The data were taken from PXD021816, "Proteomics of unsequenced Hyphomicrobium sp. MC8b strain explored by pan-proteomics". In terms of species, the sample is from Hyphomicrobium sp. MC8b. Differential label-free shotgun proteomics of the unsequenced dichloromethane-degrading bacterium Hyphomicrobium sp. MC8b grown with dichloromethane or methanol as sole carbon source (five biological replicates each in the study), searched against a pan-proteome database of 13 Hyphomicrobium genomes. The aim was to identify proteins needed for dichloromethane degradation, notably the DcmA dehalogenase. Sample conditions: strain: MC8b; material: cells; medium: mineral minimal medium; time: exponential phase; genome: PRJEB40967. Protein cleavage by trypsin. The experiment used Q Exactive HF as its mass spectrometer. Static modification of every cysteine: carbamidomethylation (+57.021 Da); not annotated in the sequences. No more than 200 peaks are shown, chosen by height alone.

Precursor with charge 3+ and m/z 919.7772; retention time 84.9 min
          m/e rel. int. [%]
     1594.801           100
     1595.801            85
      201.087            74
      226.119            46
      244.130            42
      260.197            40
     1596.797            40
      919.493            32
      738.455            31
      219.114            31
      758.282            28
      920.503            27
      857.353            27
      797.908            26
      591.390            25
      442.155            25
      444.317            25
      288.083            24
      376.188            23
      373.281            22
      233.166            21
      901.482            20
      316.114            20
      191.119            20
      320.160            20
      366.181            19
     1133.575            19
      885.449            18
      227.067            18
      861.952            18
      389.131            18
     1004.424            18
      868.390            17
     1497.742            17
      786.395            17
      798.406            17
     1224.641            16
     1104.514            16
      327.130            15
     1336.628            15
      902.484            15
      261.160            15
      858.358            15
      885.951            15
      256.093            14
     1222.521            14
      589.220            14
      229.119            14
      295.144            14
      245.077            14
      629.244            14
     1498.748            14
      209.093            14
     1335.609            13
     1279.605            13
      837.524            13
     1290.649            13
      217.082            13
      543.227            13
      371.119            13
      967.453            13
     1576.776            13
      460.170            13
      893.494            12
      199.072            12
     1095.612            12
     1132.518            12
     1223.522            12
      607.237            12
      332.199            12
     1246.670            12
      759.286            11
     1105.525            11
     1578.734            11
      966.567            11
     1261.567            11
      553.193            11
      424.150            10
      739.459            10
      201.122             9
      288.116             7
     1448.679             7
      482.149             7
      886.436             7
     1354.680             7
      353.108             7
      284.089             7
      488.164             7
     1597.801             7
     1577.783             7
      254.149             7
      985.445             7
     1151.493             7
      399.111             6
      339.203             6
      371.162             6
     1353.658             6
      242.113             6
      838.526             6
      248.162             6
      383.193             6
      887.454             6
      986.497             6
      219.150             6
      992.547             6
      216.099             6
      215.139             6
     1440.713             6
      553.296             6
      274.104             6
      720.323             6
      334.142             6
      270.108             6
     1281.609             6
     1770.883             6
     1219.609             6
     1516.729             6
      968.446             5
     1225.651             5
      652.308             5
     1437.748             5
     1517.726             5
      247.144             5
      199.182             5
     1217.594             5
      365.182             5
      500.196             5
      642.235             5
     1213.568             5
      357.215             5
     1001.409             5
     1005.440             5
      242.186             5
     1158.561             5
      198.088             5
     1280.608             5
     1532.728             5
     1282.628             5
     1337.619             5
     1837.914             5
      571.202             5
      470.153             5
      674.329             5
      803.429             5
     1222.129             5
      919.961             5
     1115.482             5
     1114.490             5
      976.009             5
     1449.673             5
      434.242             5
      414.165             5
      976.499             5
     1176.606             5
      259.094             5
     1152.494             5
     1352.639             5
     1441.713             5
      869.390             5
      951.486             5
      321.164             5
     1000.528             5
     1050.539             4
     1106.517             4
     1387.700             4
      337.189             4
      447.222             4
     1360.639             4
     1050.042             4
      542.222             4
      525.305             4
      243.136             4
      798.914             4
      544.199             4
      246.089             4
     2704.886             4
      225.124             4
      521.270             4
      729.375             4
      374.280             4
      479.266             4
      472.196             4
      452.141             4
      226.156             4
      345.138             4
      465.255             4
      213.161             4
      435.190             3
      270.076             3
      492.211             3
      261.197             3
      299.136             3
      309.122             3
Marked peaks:
ion	m/z
b2	201.087
int. PGS	242.113
y2-H2O	242.186
int. GDT-H2O	256.093
y2	260.197
int. GDT	274.104
int. N(+0.98)GD	288.083
a3	288.116
b3	316.114
int. TAF	320.160
int. TAF isotope	321.164
int. AFL	332.199
int. GDTA	345.138
int. LDK	357.215
int. FFA	366.181
y3	373.281
int. FLD	376.188
int. N(+0.98)GDT	389.131
int. DTAF	435.190
y4	444.317
int. AFLD	447.222
a5	460.170
b5-H2O	470.153
int. FFAL	479.266
b5	488.164
int. PGSEE	500.196
b6-H2O	571.202
y5	591.390
int. PGSEEE	629.244
b7-H2O	642.235
y6	738.455
y6 isotope	739.459
y14++	797.908
y14++ isotope	798.406
y14++ 2nd isotope	798.914
y7	837.524
y7 isotope	838.526
y15++	861.952
y8	966.567
y17++	976.009
y9	1095.612
y10	1224.641
y10 isotope	1225.651
y13	1497.742
y13 isotope	1498.748
y14	1594.801
y14 isotope	1595.801
y14 2nd isotope	1596.797
y14 3rd isotope	1597.801
y16	1837.914
Ranked matches:
- AEN(+0.98)GDTAFLDKPGSEEEEVFFALLK, probability 98%
Molecular formula: C124H185N27O44
Calculated mass: 2756.3069 Da
Mass error: +1.1 ppm
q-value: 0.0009
Measured neutral mass: 2756.310 Da